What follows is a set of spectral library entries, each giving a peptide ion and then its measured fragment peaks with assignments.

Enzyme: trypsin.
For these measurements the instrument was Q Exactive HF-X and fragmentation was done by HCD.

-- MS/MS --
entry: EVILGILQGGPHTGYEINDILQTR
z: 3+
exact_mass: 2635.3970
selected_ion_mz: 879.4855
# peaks
120.082/300
147.115/53
159.094/238
172.074/228
175.121/132 "y1"
183.116/83
199.183/91
201.126/372 "a2"
204.137/78
211.111/75 "b2-H2O"
227.179/74
229.121/592 "b2"
246.159/92
257.163/57
261.130/70
263.072/52
270.185/111
284.200/98 "int. ILG"
285.159/288
291.170/123
300.928/50
320.127/132
323.176/67
324.196/117 "b3-H2O"
339.170/52
342.207/316 "b3"
359.245/86
376.158/183
399.230/57
405.215/230
415.172/69
432.197/178
437.284/50 "b4-H2O"
491.185/57
494.303/133 "b5-H2O"
506.205/53
512.315/78 "b5"
517.313/65 "y4"
522.312/112
529.214/77
530.198/131
535.292/56
547.225/145
575.322/340
596.310/87
615.290/59
630.403/109 "y5"
632.313/85
643.284/139
660.309/190
664.387/60
665.392/65
690.352/455
739.370/54
775.336/56
795.913/73
803.437/694
814.417/75
829.355/52
846.377/106
849.446/168
857.944/59
859.472/64 "y7"
872.442/54
881.473/66
885.953/119 "y16^2"
886.455/166 "y16^2 iso1"
901.453/196
916.522/353
936.500/259
937.504/378 "b18-H2O^2"
941.471/160 "y17-NH3^2"
942.450/119
949.989/63 "y17^2"
950.483/82 "y17^2 iso1"
959.460/95
972.492/185
987.558/391
1006.526/240 "y18^2"
1007.027/342 "y18^2 iso1"
1049.589/53
1050.589/98
1063.571/111
1083.071/67 "y20-NH3^2"
1091.583/391 "y20^2"
1092.081/688 "y20^2 iso1"
1102.587/999
1119.564/154
1136.625/63
1137.628/127
1148.133/174
1148.625/353
1204.678/51
1205.167/157
1215.674/234
1252.653/155
1321.690/72 "y11"
1330.701/429
1423.743/54
1477.734/137
Assignment confidence: 0.99

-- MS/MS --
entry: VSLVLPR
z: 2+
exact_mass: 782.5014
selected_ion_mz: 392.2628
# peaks
110.072/18
111.093/24
114.093/23
115.088/16
116.072/13
120.082/409
129.104/71
130.067/16
130.088/31
132.082/25
141.103/31
144.049/35
147.115/67
158.094/17 "y1-NH3"
159.080/13
159.093/49
159.115/372 "a2"
167.036/14
169.099/57 "b2-H2O"
170.062/71
173.115/13
173.131/195 "int. SL-CO"
175.121/171 "y1"
177.104/28
178.055/162
179.039/54
180.052/18
183.078/25
183.115/21 "int. SL-H2O"
184.045/25
185.167/215 "int. LV-CO"
187.110/350 "b2"
187.146/15
199.182/24
200.105/21
200.142/18
201.126/128 "int. SL"
204.136/33
207.115/15
210.028/149
211.011/14
212.022/40
212.142/15
213.043/28
213.162/121 "int. LV"
217.139/36
218.153/38
226.157/22
229.157/23
254.154/24
255.148/198 "y2-NH3"
267.153/79
272.175/210 "y2"
274.191/60
282.151/15
282.185/221 "b3-H2O"
289.136/14
290.140/14
299.213/42 "y5^2"
300.196/94 "b3"
300.915/25
300.959/27
326.685/23
333.182/24
335.212/21
341.712/40
346.098/18
348.180/13
349.680/14
351.207/30
353.224/77
357.254/19
364.111/57
367.248/15 "y3-H2O"
368.236/34 "y3-NH3"
371.270/15
374.078/36
374.202/23
374.292/46
383.174/32
385.261/614 "y3"
403.235/143
418.032/15
448.212/19
484.330/952 "y4"
489.309/89
558.369/21
585.302/53
595.284/15
596.285/40
597.416/818 "y5"
636.379/59
654.364/22
666.438/73 "y6-H2O"
667.421/25 "y6-NH3"
670.362/109
684.448/999 "y6"
685.312/13
694.428/65
696.347/21
Assignment confidence: 0.99

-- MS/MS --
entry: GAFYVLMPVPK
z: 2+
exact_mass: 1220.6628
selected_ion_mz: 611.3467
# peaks
101.072/21 "a2"
101.108/21 "immonium K"
104.054/28 "immonium M"
110.072/27
120.083/413 "immonium F"
129.104/145 "y1-H2O"
130.087/23 "y1-NH3"
136.077/176 "immonium Y"
143.120/50
147.115/56 "y1"
155.120/273
169.136/33
171.115/22
172.147/66
173.130/25
183.114/22
187.147/35
197.131/27
199.182/52
200.142/82
201.127/67
213.162/23
223.183/49
226.159/39 "y2-H2O"
227.178/48
228.137/43
229.121/81
231.116/34
235.147/35
243.185/98
244.169/301 "y2"
254.154/36
269.164/25
271.180/120
276.137/155 "b3"
283.148/100
297.158/133
298.216/24
300.159/194
300.928/45
311.142/47
313.229/39
315.170/160
328.174/26
332.198/35
339.244/52
340.202/39
342.207/194
356.271/38
367.241/36
368.196/157
371.197/86
376.226/27
382.250/33
383.232/22
384.266/74
385.249/65
386.208/258
395.234/31
400.262/80
410.249/82
411.208/40 "a4"
413.245/468
426.312/47
428.254/102
439.199/34 "b4"
439.260/23
440.292/150 "y4"
452.328/27
453.287/57
454.271/98
456.287/30
471.298/150
481.283/168
484.282/121
487.329/22
494.266/27
497.347/35
499.294/603
509.277/21
513.346/80
523.331/72
527.292/45
538.271/23 "b5"
539.360/27
540.146/29
541.342/180
566.375/63
567.358/205
569.335/32
571.336/89 "y5"
577.345/23
584.384/999
594.369/369
600.417/21
684.420/153 "y6"
715.440/39
783.490/161 "y7"
784.505/39
946.552/84 "y8"
Assignment confidence: 0.99

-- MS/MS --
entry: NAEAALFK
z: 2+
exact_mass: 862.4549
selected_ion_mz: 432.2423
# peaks
102.057/53 "immonium E"
110.073/20
113.073/60
115.053/15
115.088/38
120.082/120 "immonium F"
129.104/164 "y1-H2O"
130.052/13
130.088/78 "y1-NH3"
136.077/73
141.068/122
143.083/16
147.115/189 "y1"
157.136/748
158.080/17
158.095/390 "a2"
159.078/40
159.096/30 "a2 iso1"
161.076/16
169.063/70 "b2-NH3"
173.094/29
175.122/126
183.152/999
185.131/113
186.090/147 "b2"
189.072/31
201.090/30
201.126/31
207.116/17
211.147/216
215.141/24
233.168/20
235.111/19
238.085/15
242.154/17
242.190/16
243.136/15
253.085/19
254.116/13
256.097/33
256.168/38
260.200/150
265.122/17
272.127/76
276.174/27 "y2-H2O"
281.079/56
282.112/42
294.185/226 "y2"
298.108/28 "b3-NH3"
300.916/30
300.959/24
304.100/15
305.165/31
310.106/19
315.134/28 "b3"
322.190/29
339.206/29
340.190/35
353.150/28
357.219/17
357.698/18
367.204/34
375.229/42
380.213/35
381.146/31
385.209/51
392.197/25
401.172/15
407.270/104 "y3"
409.224/49
415.215/142
418.202/18
419.130/75
419.195/14
423.157/34
423.218/15
466.239/13
478.309/94 "y4"
490.258/35
504.216/52
506.240/37
523.269/286
532.215/31
536.243/23
549.347/236 "y5"
621.299/30
634.301/89
635.294/77
637.380/18
643.287/14
652.313/957
660.386/85 "y6-H2O"
663.292/16
678.303/375
748.381/14
749.427/73 "y7"
752.397/17
759.415/88
765.398/514
791.404/15
Assignment confidence: 0.99

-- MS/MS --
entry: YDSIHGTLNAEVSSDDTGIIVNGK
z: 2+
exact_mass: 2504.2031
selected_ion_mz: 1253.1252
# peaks
110.073/119 "immonium H"
120.083/250
129.104/59 "y1-H2O"
139.231/50
139.287/130
139.342/59
147.114/61 "y1"
204.137/218 "y2"
210.028/68
279.100/45 "b2"
283.143/33
300.921/154
300.967/50
301.155/133 "y3-NH3"
309.185/999
311.188/45
318.181/570 "y3"
319.163/132
348.121/49 "b3-H2O"
366.132/76 "b3"
400.225/90 "y4-NH3"
417.116/41
417.251/530 "y4"
418.246/106
513.309/65 "y5-NH3"
530.336/405 "y5"
531.332/108
588.284/174 "a5"
588.378/38
598.271/33 "b5-H2O"
616.280/298 "b5"
643.421/41 "y6"
673.303/124 "b6"
700.442/109 "y7"
756.337/83 "b7-H2O"
774.353/163 "b7"
792.921/56
801.496/211 "y8"
802.484/79
859.437/33 "a8"
869.426/103 "b8-H2O"
887.432/161 "b8"
904.424/32
916.522/117 "y9"
917.504/70
922.918/36 "b18-H2O^2"
923.416/68 "b18-NH3^2"
931.913/88 "b18^2"
938.955/33
974.468/41
975.441/32
979.450/35 "b19-H2O^2"
988.460/78 "b19^2"
1001.486/112 "b9"
1005.502/59 "y20-NH3^2"
1014.019/283 "y20^2"
1031.542/48 "y10"
1033.529/33
1036.519/43
1045.500/43
1070.556/37 "y21^2"
1072.513/146 "b10"
1099.642/95
1100.622/46
1105.581/33 "y22-NH3^2"
1106.064/45
1114.078/124 "y22^2"
1118.570/70 "y11"
1138.600/35
1201.562/217 "b11"
1205.616/223 "y12"
1231.631/33
1235.614/106
1244.137/140 "precursor-H2O^2"
1244.621/535 "precursor-NH3^2"
1272.639/36 "a12"
1273.675/40
1275.680/33
1300.628/183 "b12"
1304.696/109 "y13"
1305.675/73
1387.656/55 "b13"
1433.708/56 "y14"
1494.784/47
1504.747/84 "y15"
1578.843/104
1579.837/170
1581.813/49
1589.714/67 "b15"
1618.795/89 "y16"
1620.827/35
1704.721/81 "b16"
1705.757/53
1731.875/42 "y17"
1732.838/46
1889.940/89 "y19"
1975.919/44 "b19"
1976.872/87
2088.964/49 "b20"
2189.020/39
Assignment confidence: 0.99